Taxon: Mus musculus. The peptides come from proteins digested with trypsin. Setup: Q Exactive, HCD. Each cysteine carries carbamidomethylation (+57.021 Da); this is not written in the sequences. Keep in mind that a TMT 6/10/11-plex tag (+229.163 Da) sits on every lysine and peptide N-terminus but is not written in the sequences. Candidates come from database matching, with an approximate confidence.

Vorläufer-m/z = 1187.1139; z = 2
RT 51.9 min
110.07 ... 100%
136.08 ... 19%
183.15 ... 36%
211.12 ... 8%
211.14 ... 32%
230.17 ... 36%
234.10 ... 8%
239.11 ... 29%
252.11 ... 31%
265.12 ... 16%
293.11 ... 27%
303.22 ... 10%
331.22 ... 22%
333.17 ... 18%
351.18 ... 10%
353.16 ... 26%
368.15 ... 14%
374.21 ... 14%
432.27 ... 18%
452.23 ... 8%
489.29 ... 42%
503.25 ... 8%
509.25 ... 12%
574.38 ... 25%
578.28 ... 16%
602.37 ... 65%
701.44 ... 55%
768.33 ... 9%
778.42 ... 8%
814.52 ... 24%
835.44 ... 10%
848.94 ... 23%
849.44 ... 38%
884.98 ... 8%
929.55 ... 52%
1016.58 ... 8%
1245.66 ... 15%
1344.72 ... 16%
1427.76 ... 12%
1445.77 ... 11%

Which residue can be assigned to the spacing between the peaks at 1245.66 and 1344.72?
The distance between the peaks is 99.06, which fits the residue mass of valine (V), 99.07.

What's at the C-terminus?
Glycine [G].

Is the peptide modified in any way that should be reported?
No modifications to list.

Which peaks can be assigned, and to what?
y3 368.15 | y5 578.28 | b1 331.22 | b2 432.27 | b3 489.29 | b4 602.37 | b5 701.44 | b6 814.52 | b7 929.55 | b8 1016.58 | b11 1245.66 | b12 1344.72 | b13 1445.77 | b15++ 848.94 | b13-H2O 1427.76 | a1 303.22 | a4 574.38 | int(PI-CO) 183.15 | int(TH-CO) 211.12 | int(PI) 211.14 | int(TH) 239.11 | int(HN) 252.11 | int(YE-CO) 265.12 | int(YE) 293.11 | int(HNV) 351.18 | int(THN) 353.16 | int(PIY) 374.21 | int(VTHN) 452.23 | int(PIYE) 503.25 | immonium H 110.07 | immonium Y 136.08 | whole tag 230.17 | b15++ isotope 849.44

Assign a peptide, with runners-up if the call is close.
TTGIVLDSGDGVTHNVPIYEG
Probability: 99%

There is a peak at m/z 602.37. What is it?
What appears at m/z 602.37 is b4, namely the first 4 residues (TTGI), charge 1+.

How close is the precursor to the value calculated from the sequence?
Against the calculated m/z of 1187.1104, the error is +2.9 ppm.